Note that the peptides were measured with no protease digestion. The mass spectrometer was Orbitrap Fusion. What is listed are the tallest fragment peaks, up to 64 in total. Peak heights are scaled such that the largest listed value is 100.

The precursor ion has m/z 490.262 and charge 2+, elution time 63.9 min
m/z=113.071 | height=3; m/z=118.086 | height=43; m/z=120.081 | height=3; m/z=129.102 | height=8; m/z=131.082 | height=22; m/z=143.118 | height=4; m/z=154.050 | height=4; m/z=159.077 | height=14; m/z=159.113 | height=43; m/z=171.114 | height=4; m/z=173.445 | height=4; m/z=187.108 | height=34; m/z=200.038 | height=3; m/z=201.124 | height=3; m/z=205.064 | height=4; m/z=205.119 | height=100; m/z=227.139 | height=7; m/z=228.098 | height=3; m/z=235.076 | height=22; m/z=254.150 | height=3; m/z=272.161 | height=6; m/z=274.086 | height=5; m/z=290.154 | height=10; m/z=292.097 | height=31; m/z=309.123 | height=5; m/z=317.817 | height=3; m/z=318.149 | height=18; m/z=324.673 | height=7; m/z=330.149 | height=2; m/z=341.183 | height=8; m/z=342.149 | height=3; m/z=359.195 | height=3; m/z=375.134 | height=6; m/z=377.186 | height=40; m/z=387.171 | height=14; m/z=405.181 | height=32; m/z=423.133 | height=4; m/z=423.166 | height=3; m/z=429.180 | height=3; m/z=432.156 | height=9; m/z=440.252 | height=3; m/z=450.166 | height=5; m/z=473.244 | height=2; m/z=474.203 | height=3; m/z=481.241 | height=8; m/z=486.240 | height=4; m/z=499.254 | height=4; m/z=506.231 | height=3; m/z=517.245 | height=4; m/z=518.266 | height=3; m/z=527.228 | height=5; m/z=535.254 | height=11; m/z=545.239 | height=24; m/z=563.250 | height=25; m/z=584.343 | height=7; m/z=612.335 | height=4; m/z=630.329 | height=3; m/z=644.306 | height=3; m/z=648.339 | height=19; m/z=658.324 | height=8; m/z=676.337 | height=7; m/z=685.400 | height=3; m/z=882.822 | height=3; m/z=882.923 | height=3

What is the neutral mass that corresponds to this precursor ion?
A neutral mass of 978.509 Da follows from (m/z − 1.00728) × 2.

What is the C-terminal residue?
That is valine (V).

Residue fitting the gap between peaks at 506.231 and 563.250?
A difference of 57.019 is observed; it matches glycine (G), residue mass 57.021.

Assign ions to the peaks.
[(118.086, "y1+ +V"), (205.119, "y2+ +S"), (159.077, "b2+ +SA"), (272.161, "b3+ +I"), (359.195, "b4+ +S"), (506.231, "b5+ +M(+15.99)"), (563.250, "b6+ +G"), (676.337, "b7+ +I"), (187.108, "y2-H2O+"), (254.150, "b3-H2O+"), (341.183, "b4-H2O+"), (499.254, "b6-CH4SO+"), (545.239, "b6-H2O+"), (612.335, "b7-CH4SO+"), (658.324, "b7-H2O+"), (131.082, "a2+"), (535.254, "a6+"), (648.339, "a7+"), (143.118, "int(GI-CO)"), (171.114, "int(GI)"), (201.124, "int(IS)"), (205.064, "int(M(+15.99)G)"), (235.076, "int(SM(+15.99))"), (274.086, "int(SM(+15.99)G-H2O)"), (292.097, "int(SM(+15.99)G)"), (318.149, "int(M(+15.99)GI)"), (405.181, "int(ISM(+15.99)G)")]

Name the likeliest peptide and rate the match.
SAISM(+15.99)GIVSV [firm, 99%]

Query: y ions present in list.
y1 and y2.

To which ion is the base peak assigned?
The ion y2+ accounts for m/z 205.119: the last 2 residues (SV), charge 1+.

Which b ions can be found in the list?
b2, b3, b4, b5, b6 and b7.